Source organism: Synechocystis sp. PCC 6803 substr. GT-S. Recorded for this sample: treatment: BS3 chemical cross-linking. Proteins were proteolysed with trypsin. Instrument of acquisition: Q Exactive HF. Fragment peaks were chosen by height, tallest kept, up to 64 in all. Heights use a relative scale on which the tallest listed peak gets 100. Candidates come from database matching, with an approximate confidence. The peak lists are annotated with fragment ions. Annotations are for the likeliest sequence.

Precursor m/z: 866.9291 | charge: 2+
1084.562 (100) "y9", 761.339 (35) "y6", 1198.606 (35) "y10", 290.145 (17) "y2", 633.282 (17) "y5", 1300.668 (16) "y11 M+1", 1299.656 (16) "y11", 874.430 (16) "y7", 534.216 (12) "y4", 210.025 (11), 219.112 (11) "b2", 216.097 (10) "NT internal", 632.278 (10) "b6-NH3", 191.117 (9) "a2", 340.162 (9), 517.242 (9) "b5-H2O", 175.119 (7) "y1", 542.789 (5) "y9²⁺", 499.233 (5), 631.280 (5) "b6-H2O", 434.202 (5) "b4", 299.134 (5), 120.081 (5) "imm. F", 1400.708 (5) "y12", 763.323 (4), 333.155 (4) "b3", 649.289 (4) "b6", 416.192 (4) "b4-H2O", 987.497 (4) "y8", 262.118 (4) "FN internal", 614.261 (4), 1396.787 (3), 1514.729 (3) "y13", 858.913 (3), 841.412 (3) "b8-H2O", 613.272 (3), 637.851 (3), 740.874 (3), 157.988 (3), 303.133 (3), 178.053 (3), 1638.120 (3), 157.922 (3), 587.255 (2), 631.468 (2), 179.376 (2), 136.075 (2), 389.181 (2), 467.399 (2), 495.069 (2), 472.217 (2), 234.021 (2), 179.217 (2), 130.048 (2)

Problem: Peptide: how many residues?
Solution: Length: 15 residues.

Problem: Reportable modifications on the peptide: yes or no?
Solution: None to report.

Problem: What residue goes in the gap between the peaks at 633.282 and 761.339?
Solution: Here the gap is 128.057, a match for glutamine (Q) with its residue mass of 128.059.

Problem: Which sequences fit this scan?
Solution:
* AFNTTNPLIQVEDDR | confident

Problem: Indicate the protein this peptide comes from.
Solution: Glycogen phosphorylase (glgP, P73511), residues 7 to 21.